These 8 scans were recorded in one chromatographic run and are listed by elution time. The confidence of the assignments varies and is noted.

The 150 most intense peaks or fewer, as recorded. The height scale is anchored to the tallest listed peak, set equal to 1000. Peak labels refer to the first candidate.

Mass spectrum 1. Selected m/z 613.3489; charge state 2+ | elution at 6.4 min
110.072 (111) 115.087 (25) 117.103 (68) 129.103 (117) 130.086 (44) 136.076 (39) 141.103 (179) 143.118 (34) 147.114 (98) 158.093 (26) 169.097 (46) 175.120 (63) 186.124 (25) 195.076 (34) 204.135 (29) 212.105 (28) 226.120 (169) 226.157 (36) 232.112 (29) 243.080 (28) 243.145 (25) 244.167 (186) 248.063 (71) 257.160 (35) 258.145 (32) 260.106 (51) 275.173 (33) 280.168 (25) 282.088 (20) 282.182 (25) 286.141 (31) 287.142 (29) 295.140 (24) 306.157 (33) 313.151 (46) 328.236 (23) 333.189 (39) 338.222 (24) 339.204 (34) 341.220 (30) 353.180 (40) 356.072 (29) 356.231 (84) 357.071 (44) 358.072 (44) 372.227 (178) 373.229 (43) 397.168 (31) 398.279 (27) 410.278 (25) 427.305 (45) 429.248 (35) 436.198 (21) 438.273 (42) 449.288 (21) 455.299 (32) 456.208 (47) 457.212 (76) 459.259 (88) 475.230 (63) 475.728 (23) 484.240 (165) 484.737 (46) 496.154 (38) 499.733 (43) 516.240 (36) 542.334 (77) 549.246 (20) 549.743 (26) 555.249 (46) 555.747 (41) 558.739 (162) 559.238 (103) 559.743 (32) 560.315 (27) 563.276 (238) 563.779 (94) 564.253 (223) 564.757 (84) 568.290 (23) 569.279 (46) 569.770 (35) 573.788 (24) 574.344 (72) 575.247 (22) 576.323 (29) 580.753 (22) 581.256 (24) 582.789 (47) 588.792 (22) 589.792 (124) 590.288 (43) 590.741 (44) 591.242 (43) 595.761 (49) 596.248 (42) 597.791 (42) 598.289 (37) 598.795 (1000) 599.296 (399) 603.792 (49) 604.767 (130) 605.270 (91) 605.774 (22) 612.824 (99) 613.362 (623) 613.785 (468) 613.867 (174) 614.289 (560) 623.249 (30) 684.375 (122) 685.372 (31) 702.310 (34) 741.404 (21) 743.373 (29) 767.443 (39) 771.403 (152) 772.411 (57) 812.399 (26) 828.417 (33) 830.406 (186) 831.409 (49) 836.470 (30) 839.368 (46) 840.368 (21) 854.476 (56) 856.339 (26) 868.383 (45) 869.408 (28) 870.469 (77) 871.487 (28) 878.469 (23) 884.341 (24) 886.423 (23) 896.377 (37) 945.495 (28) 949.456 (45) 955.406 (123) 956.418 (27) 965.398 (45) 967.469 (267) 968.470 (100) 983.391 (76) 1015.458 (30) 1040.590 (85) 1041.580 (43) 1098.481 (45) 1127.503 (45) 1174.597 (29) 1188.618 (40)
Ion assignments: [(147.114, "y1 +K"), (275.173, "y2 +Q"), (372.227, "y3 +P"), (459.259, "y4 +S"), (684.375, "y6 +PQ"), (771.403, "y7 +S"), (870.469, "y8 +V"), (1040.590, "y10 +GL"), (186.124, "b1 +[+57.0215]-K"), (243.145, "b2 +G"), (356.231, "b3 +L"), (455.299, "b4 +V"), (542.334, "b5 +S"), (767.443, "b7 +PQ"), (854.476, "b8 +S"), (129.103, "y1-H2O"), (130.086, "y1-NH3"), (257.160, "y2-H2O"), (258.145, "y2-NH3"), (226.120, "b2-NH3"), (338.222, "b3-H2O"), (339.204, "b3-NH3"), (438.273, "b4-NH3"), (836.470, "b8-H2O"), (328.236, "a3"), (427.305, "a4"), (373.229, "y3 13C"), (685.372, "y6 13C"), (772.411, "y7 13C")]
Top candidate: [+57.0215]-KGLVSPQSPQK
Chance of being right: 0.55
Also possible: K[+57.0215]GLVSPQSPQK (0.15); something unlisted (0.30)
Localization is not certain.

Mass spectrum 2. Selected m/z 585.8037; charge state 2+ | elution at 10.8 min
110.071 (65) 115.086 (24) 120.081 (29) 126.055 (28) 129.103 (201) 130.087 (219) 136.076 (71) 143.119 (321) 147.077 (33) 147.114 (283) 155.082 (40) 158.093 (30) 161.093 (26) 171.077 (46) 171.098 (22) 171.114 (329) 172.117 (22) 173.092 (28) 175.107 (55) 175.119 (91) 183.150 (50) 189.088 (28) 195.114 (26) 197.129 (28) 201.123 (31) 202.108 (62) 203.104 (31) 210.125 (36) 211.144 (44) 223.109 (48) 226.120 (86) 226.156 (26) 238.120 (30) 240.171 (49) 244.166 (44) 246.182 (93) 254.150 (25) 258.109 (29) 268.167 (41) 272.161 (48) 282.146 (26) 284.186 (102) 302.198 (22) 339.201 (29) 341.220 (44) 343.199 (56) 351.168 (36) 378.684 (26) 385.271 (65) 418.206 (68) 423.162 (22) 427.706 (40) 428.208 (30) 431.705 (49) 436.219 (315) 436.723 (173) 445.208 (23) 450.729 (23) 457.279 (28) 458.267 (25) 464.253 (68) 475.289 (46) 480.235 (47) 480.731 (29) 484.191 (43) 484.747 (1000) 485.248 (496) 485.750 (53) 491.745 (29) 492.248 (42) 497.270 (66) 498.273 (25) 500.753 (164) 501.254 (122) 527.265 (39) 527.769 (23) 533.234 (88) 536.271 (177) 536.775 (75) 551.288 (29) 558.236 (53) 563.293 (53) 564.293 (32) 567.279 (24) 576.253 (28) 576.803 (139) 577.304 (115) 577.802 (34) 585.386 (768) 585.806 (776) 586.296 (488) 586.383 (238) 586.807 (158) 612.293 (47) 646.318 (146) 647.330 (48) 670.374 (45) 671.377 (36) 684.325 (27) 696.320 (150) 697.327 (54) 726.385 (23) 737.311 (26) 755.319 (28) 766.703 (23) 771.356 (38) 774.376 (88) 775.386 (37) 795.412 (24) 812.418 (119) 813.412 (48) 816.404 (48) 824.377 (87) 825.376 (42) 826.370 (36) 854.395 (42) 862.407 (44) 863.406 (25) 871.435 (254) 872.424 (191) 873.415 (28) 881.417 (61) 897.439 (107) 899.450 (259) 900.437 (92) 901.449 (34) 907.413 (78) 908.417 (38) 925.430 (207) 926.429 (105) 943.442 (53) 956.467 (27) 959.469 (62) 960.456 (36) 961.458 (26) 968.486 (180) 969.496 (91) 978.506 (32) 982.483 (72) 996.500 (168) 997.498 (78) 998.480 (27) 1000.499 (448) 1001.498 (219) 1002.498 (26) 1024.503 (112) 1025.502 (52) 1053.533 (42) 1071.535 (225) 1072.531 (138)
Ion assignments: [(147.114, "y1 +K"), (246.182, "y2 +V"), (475.289, "y4 +QT"), (612.293, "y5 +D[+21.9819]"), (812.418, "y7 +SL"), (899.450, "y8 +S"), (1000.499, "y9 +T"), (500.753, "y9^2"), (1071.535, "y10 +A"), (536.271, "y10^2"), (171.114, "b2 +VA"), (272.161, "b3 +T"), (696.320, "b7"), (824.377, "b8 +Q"), (925.430, "b9 +T"), (1024.503, "b10 +V"), (129.103, "y1-H2O"), (130.087, "y1-NH3"), (457.279, "y4-H2O"), (458.267, "y4-NH3"), (982.483, "y9-H2O"), (491.745, "y9-H2O^2"), (1053.533, "y10-H2O"), (527.265, "y10-H2O^2"), (254.150, "b3-H2O"), (907.413, "b9-H2O"), (143.119, "a2"), (244.166, "a3"), (897.439, "a9"), (996.500, "a10"), (576.803, "precursor-H2O^2"), (585.806, "precursor^2"), (155.082, "internal AT-H2O"), (161.093, "internal TS-CO"), (171.077, "internal TS-H2O"), (173.092, "internal AT"), (189.088, "internal TS"), (201.123, "internal SL"), (172.117, "b2 13C"), (501.254, "y9^2 13C"), (527.769, "y10-H2O^2 13C"), (536.775, "y10^2 13C"), (577.304, "precursor-H2O^2 13C"), (577.802, "precursor-H2O^2 13C2"), (697.327, "b7 13C"), (825.376, "b8 13C"), (908.417, "b9-H2O 13C"), (926.429, "b9 13C"), (997.498, "a10 13C"), (1001.498, "y9 13C"), (1002.498, "y9 13C2"), (1025.502, "b10 13C"), (1072.531, "y10 13C")]
Top candidate: VATSSLDQTVK plus a sodium ion in place of a proton (+21.982 Da), site not determined
Chance of being right: 0.90
Also possible: none

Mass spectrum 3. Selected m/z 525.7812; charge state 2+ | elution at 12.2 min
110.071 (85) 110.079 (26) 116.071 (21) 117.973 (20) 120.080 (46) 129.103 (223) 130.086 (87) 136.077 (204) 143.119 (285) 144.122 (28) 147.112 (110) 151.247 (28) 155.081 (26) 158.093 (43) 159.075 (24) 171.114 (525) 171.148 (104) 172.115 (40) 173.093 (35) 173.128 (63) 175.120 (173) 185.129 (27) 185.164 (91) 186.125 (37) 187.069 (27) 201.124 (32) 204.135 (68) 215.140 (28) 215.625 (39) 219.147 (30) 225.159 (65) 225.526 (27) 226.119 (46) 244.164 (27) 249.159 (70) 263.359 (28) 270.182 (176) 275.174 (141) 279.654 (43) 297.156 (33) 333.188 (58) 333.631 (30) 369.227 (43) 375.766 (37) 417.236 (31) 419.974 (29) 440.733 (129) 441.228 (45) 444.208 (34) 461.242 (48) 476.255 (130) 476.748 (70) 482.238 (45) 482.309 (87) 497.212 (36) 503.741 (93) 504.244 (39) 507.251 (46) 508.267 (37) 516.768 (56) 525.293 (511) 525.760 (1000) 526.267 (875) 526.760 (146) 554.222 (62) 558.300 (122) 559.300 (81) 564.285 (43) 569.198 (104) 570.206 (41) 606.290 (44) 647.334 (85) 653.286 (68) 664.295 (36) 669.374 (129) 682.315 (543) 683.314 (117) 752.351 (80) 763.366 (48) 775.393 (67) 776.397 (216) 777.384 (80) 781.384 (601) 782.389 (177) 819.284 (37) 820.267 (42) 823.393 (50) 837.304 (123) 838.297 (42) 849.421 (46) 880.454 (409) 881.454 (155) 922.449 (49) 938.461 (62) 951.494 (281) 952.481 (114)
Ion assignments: [(147.112, "y1 +K"), (204.135, "y2 +G"), (275.174, "y3 +A"), (682.315, "y7"), (781.384, "y8 +V"), (880.454, "y9 +V"), (440.733, "y9^2"), (951.494, "y10 +A"), (476.255, "y10^2"), (171.114, "b2 +VA"), (270.182, "b3 +V"), (776.397, "b8"), (129.103, "y1-H2O"), (130.086, "y1-NH3"), (186.125, "y2-H2O"), (664.295, "y7-H2O"), (763.366, "y8-H2O"), (143.119, "a2"), (144.122, "a2 13C"), (172.115, "b2 13C"), (683.314, "y7 13C"), (782.389, "y8 13C"), (881.454, "y9 13C")]
Top candidate: VAVVGNVDAGK and a sodium ion in place of a proton (+21.982 Da), position not fixed by the fragments
Chance of being right: 0.90
Also possible: none

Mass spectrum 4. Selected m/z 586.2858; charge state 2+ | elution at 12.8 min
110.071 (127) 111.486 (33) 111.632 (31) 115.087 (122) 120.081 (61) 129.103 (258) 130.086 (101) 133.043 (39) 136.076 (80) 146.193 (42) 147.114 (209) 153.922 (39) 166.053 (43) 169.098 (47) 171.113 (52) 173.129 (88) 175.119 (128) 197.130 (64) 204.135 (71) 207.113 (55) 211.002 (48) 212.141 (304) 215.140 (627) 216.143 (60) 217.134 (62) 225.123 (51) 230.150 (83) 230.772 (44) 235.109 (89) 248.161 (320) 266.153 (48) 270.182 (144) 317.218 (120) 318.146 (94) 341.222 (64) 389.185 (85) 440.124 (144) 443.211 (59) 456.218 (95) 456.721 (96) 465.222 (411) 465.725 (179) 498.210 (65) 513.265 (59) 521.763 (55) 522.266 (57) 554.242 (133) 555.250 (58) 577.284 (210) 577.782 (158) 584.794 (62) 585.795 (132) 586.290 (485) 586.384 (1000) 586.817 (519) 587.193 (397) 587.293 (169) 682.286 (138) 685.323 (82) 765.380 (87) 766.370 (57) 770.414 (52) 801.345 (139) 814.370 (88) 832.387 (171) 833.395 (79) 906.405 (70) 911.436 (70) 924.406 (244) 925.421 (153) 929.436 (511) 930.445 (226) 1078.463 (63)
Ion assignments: [(147.114, "y1 +K"), (248.161, "y2 +T"), (513.265, "y4 +KD[+21.9819]"), (685.323, "y6 +GD"), (832.387, "y7 +F"), (929.436, "y8 +P"), (465.222, "y8^2"), (521.763, "y9^2 +L"), (924.406, "b8"), (129.103, "y1-H2O"), (130.086, "y1-NH3"), (230.150, "y2-H2O"), (814.370, "y7-H2O"), (911.436, "y8-H2O"), (456.218, "y8-H2O^2"), (225.123, "b2-H2O"), (906.405, "b8-H2O"), (215.140, "a2"), (577.284, "precursor-H2O^2"), (586.290, "precursor^2"), (682.286, "internal PFGDKD[+21.9819]"), (120.081, "Imm-F"), (216.143, "a2 13C"), (456.721, "y8-H2O^2 13C"), (465.725, "y8^2 13C"), (522.266, "y9^2 13C"), (577.782, "precursor-H2O^2 13C"), (833.395, "y7 13C"), (930.445, "y8 13C")]
Top candidate: ELPFGDKDTK and a sodium ion in place of a proton (+21.982 Da), position not fixed by the fragments
Chance of being right: 0.90
Also possible: none

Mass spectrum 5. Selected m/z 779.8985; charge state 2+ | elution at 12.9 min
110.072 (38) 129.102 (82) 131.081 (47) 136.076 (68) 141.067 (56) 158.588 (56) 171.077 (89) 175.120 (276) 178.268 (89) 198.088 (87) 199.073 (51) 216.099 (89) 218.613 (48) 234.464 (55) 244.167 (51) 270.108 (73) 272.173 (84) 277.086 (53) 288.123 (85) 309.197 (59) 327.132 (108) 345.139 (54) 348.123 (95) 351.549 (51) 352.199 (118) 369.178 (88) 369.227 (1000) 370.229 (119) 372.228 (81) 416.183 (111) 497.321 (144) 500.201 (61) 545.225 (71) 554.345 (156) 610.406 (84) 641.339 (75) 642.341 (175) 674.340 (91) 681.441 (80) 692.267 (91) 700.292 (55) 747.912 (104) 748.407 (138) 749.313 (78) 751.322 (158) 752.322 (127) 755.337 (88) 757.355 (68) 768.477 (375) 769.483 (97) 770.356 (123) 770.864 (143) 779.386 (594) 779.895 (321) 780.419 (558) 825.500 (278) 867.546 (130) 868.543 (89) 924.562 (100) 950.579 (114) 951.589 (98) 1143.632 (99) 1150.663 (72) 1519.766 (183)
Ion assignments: [(175.120, "y1 +R"), (272.173, "y2 +P"), (369.227, "y3 +P"), (497.321, "y4 +K"), (610.406, "y5 +I"), (681.441, "y6 +A"), (768.477, "y7 +S"), (867.546, "y8 +V"), (1143.632, "y10 +EM[+15.9949]"), (216.099, "b2 +[+57.0215]-AS"), (345.139, "b3 +E"), (416.183, "b4 +A"), (545.225, "b5 +E"), (692.267, "b6 +M[+15.9949]"), (352.199, "y3-NH3"), (950.579, "y9-CH4SO"), (1150.663, "y11-CH4SO"), (198.088, "b2-H2O"), (327.132, "b3-H2O"), (270.108, "internal SEA-H2O"), (277.086, "internal EM[+15.9949]"), (288.123, "internal SEA"), (348.123, "internal AEM[+15.9949]"), (370.229, "y3 13C"), (769.483, "y7 13C"), (868.543, "y8 13C"), (951.589, "y9-CH4SO 13C")]
Top candidate: [+57.0215]-ASEAEM[+15.9949]VSAIKPPR
Chance of being right: 0.75
Also possible: something unlisted (0.25)

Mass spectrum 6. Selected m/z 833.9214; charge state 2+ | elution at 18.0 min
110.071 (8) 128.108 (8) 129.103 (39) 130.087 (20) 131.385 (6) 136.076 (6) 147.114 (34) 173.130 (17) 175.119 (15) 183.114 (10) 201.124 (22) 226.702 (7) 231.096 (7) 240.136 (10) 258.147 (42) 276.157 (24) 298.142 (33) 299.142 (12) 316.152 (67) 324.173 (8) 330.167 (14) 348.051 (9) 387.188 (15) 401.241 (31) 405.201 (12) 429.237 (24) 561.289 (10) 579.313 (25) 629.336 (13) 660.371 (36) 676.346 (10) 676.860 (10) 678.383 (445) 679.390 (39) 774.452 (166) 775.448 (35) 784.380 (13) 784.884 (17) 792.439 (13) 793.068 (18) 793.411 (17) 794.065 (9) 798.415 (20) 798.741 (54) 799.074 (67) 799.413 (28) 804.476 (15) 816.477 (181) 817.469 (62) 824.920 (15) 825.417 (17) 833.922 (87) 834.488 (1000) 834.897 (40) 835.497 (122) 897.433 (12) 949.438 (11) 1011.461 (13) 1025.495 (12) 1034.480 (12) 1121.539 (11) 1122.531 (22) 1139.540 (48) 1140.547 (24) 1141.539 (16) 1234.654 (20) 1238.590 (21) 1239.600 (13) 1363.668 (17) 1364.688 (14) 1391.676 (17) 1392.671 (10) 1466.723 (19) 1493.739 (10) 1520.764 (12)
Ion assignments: [(147.114, "y1 +K"), (276.157, "y2 +E"), (897.433, "y7"), (1025.495, "y8 +Q"), (1139.540, "y9 +N"), (1238.590, "y10 +V"), (676.346, "y11^2 +L"), (1466.723, "y12 +D"), (784.380, "y13^2 +T"), (201.124, "b2 +VT"), (316.152, "b3 +D"), (429.237, "b4 +L"), (1391.676, "b12"), (129.103, "y1-H2O"), (130.087, "y1-NH3"), (258.147, "y2-H2O"), (1121.539, "y9-H2O"), (183.114, "b2-H2O"), (298.142, "b3-H2O"), (173.130, "a2"), (401.241, "a4"), (824.920, "precursor-H2O^2"), (825.417, "precursor-NH3^2"), (833.922, "precursor^2"), (330.167, "internal TDL"), (299.142, "b3-H2O 13C"), (784.884, "y13^2 13C"), (1140.547, "y9 13C"), (1239.600, "y10 13C"), (1392.671, "b12 13C")]
Top candidate: VTDLVNQQQTLEEK, carrying a sodium ion in place of a proton (+21.982 Da) at an undetermined site
Chance of being right: 0.90
Also possible: none

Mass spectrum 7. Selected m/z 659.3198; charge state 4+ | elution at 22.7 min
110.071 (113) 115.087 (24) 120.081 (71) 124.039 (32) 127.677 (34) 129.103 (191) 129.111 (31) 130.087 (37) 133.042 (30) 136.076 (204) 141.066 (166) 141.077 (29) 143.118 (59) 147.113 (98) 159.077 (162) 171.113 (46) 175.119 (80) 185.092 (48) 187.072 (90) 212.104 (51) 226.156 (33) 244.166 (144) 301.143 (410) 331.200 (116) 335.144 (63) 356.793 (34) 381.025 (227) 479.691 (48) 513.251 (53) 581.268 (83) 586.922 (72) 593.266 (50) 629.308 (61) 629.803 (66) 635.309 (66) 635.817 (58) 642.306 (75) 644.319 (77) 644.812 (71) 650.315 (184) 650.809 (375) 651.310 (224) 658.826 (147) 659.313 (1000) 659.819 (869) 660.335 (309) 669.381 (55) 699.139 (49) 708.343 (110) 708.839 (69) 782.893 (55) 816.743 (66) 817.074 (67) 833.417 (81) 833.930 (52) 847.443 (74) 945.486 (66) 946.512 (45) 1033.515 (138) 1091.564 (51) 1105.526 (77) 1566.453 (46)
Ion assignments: [(147.113, "y1 +K"), (244.166, "y2 +P"), (331.200, "y3 +S"), (945.486, "y8"), (1105.526, "y9 +C[+57.0215]"), (708.343, "y12^2 +PNV"), (816.743, "y21^3"), (187.072, "b2 +GE"), (593.266, "b5 +YSR"), (1033.515, "b9"), (129.103, "y1-H2O"), (130.087, "y1-NH3"), (226.156, "y2-H2O"), (650.809, "y11-H2O^2"), (650.315, "b12-NH3^2"), (159.077, "a2"), (185.092, "internal SP"), (212.104, "internal PN"), (110.071, "Imm-H"), (133.042, "Imm-C(cam)"), (136.076, "Imm-Y"), (651.310, "y11-H2O^2 13C"), (708.839, "y12^2 13C"), (817.074, "y21^3 13C")]
Top candidate: GEYSRPTLEVSPNVC[+57.0215]HSNIYSPK
Chance of being right: 0.90
Also possible: none

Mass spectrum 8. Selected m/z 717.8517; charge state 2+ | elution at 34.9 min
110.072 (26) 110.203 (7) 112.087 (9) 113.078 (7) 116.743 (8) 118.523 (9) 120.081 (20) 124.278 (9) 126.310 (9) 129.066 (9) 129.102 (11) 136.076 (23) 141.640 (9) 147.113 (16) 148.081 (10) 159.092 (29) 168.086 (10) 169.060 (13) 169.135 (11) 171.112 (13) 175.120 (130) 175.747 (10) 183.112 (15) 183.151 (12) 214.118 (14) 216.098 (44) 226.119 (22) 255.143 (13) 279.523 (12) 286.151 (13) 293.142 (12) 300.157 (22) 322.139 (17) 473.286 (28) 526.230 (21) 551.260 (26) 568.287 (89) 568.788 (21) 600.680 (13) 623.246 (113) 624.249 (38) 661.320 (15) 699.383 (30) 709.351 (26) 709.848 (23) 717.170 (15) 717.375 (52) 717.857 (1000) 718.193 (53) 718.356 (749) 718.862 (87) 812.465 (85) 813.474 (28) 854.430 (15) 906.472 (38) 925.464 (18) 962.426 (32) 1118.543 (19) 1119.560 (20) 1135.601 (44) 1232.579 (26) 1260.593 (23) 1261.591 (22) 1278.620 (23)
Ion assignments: [(175.120, "y1 +R"), (473.286, "y4 +AVQ"), (699.383, "y6 +PE"), (812.465, "y7 +L"), (568.287, "y9^2 +WD[+21.9819]"), (661.320, "y11^2 +GE"), (171.112, "b2 +LG"), (300.157, "b3 +E"), (623.246, "b5 +WD[+21.9819]"), (962.426, "b8 +LPE"), (1260.593, "b11 +AVQ"), (286.151, "y2-NH3"), (709.351, "precursor-NH3^2"), (717.857, "precursor^2"), (112.087, "Imm-R-NH3"), (159.092, "Imm-W"), (568.788, "y9^2 13C"), (624.249, "b5 13C"), (709.848, "precursor-NH3^2 13C"), (718.356, "precursor^2 13C"), (718.862, "precursor^2 13C2"), (813.474, "y7 13C"), (1261.591, "b11 13C")]
Top candidate: LGEWDLPEAVQR with a sodium ion in place of a proton (+21.982 Da) (unlocalised)
Chance of being right: 0.90
Also possible: none

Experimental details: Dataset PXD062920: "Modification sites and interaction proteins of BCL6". The biological source of the sample is Homo sapiens. The study maps post-translational modification sites of the transcriptional repressor BCL6 and identifies its interacting proteins. BCL6 immunocomplexes were separated by gel, and the BCL6 band was excised and analysed by mass spectrometry. Experimental condition: material: BCL6 immunocomplex gel band; extract: BCL6 immunoprecipitation, in-gel trypsin digest; treatment: bait: BCL6. Enzymatic digestion was performed using trypsin. Mass spectrometer: Orbitrap Fusion Lumos. Fragmentation method: HCD.